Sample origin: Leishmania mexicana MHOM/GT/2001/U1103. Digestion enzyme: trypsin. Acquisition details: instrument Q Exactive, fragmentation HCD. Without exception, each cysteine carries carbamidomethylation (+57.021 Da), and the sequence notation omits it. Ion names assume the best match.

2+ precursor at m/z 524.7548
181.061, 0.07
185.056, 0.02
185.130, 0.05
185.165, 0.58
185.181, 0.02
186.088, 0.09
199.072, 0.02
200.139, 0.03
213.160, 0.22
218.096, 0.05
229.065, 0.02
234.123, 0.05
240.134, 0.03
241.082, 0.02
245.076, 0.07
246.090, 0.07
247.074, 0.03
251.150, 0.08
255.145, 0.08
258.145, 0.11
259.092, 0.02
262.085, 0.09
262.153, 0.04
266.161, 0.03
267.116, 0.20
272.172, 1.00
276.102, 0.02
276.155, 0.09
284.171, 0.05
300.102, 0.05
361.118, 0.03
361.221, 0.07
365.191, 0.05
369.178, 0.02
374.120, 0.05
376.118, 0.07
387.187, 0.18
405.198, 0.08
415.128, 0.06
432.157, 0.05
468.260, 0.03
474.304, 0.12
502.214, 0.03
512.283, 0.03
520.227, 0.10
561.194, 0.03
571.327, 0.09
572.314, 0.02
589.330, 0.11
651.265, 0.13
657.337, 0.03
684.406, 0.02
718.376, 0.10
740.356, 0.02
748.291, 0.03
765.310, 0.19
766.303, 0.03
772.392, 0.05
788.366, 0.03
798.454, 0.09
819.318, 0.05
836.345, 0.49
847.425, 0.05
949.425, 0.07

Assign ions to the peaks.
276.155 -> y(2), 405.198 -> y(3), 520.227 -> y(4), 651.265 -> y(5), 765.310 -> y(6), 836.345 -> y(7), 949.425 -> y(8), 213.160 -> b(2), 258.145 -> y(2)-H2O, 387.187 -> y(3)-H2O, 502.214 -> y(4)-H2O, 819.318 -> y(7)-NH3, 185.165 -> a(2), 361.118 -> internal NMD, 374.120 -> internal DEE, 376.118 -> internal MDE, 432.157 -> internal ANMD

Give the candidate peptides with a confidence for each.
VLANMDEEK (0.99)

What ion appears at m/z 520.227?
At m/z 520.227: y(4), corresponding to the last 4 residues (DEEK), charge 1+.

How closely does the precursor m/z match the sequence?
The calculated m/z is 524.7526, so the error is +4.2 ppm.

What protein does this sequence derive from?
Putative 60S ribosomal subunit protein L31 (LMXM_34_3280, E9B6K7), residues 41 to 49.